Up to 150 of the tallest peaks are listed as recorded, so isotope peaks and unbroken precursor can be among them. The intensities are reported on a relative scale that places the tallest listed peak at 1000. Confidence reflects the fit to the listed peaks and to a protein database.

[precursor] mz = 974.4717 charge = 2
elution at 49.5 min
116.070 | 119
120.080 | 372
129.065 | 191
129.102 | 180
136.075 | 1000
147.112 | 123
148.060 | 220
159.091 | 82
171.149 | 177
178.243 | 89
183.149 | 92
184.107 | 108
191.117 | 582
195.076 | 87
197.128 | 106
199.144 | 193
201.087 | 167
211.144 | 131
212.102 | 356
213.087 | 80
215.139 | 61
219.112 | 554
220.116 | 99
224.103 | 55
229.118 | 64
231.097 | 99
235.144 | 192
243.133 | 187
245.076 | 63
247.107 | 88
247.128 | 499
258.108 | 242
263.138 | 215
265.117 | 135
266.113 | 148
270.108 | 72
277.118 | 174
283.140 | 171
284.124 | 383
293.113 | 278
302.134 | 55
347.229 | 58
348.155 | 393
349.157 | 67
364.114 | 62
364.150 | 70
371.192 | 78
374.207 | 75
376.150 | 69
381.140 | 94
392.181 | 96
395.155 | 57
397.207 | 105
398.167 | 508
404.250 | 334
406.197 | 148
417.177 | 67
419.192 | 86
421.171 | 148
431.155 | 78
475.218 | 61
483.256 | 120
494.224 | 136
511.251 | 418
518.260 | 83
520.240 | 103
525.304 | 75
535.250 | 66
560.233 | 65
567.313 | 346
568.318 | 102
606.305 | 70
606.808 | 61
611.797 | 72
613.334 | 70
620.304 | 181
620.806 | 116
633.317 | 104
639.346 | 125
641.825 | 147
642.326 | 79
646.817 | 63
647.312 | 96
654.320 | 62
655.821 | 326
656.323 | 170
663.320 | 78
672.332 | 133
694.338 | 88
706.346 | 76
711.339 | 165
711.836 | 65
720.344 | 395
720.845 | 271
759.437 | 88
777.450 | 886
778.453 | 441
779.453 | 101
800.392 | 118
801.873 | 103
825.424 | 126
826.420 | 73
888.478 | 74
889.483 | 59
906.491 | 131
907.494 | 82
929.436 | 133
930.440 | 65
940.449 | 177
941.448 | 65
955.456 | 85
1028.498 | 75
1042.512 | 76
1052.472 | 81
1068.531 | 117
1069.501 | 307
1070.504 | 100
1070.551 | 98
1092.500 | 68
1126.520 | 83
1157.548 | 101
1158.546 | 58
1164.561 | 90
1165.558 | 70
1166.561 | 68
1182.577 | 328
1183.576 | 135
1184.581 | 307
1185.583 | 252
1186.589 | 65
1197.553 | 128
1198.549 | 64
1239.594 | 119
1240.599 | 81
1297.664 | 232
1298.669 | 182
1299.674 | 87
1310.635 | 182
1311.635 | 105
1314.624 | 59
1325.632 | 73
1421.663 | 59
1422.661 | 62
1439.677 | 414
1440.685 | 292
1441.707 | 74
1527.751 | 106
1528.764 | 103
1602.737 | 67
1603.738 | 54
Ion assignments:
| m/z | ion |
|---|---|
| 148.06 | y1 +E |
| 247.13 | y2 +V |
| 212.10 | b2 +NP |
| 283.14 | b3 +A |
| 398.17 | b4 +D |
| 511.25 | b5 +L |
| 639.35 | b6 +K |
| 825.42 | b7 +W |
| 940.45 | b8 +D |
| 1069.50 | b9 +E |
| 535.25 | b9++ |
| 1182.58 | b10 +I |
| 1239.59 | b11 +G |
| 620.30 | b11++ |
| 1310.64 | b12 +A |
| 655.82 | b12++ |
| 1439.68 | b13 +E |
| 720.34 | b13++ |
| 1602.74 | b14 +Y |
| 801.87 | b14++ |
| 229.12 | y2-H2O |
| 195.08 | b2-NH3 |
| 266.11 | b3-NH3 |
| 381.14 | b4-NH3 |
| 494.22 | b5-NH3 |
| 1052.47 | b9-NH3 |
| 1164.56 | b10-H2O |
| 646.82 | b12-H2O++ |
| 647.31 | b12-NH3++ |
| 1421.66 | b13-H2O |
| 1422.66 | b13-NH3 |
| 711.34 | b13-H2O++ |
| 184.11 | a2 |
| 483.26 | a5 |
| 258.11 | internal GAE |
| 284.12 | internal PAD |
| 364.15 | internal AEY |
| 371.19 | internal EIGA |
| 392.18 | internal EYV |
| 397.21 | internal PADL |
| 421.17 | internal GAEY |
| 431.16 | internal WDE |
| 525.30 | internal PADLK |
| 136.08 | Y immonium |
| 159.09 | W immonium |
| 620.81 | b11++ M+1 |
| 656.32 | b12++ M+1 |
| 711.84 | b13-H2O++ M+1 |
| 720.85 | b13++ M+1 |
| 826.42 | b7 M+1 |
| 941.45 | b8 M+1 |
| 1070.50 | b9 M+1 |
| 1165.56 | b10-H2O M+1 |
| 1166.56 | b10-H2O M+2 |
| 1183.58 | b10 M+1 |
| 1240.60 | b11 M+1 |
| 1311.64 | b12 M+1 |
| 1440.69 | b13 M+1 |
| 1603.74 | b14 M+1 |
First choice: NPADLKWDEIGAEYVVE
Confidence: almost certain
PTMs: none
Elemental formula: C88H130N20O30
Precursor mass error: +1.4 ppm
Matched intensity: 45%
Neutral mass: 1946.929 Da
Cleavage: one end was not made by the enzyme

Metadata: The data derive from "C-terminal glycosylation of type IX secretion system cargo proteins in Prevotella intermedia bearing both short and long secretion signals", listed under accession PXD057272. The sample was prepared from Prevotella intermedia ATCC 25611 = DSM 20706. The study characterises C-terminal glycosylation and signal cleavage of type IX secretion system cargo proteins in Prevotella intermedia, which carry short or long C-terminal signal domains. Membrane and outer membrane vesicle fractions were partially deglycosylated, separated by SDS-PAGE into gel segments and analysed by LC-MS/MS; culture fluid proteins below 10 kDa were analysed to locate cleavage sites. Conditions of this sample: strain: ATCC 25611; medium: brain-heart infusion and tryptic soy broth with hemin, vitamin K and cysteine; time: 24 h growth. The proteins were cleaved with trypsin. These spectra were measured on Orbitrap Fusion Lumos.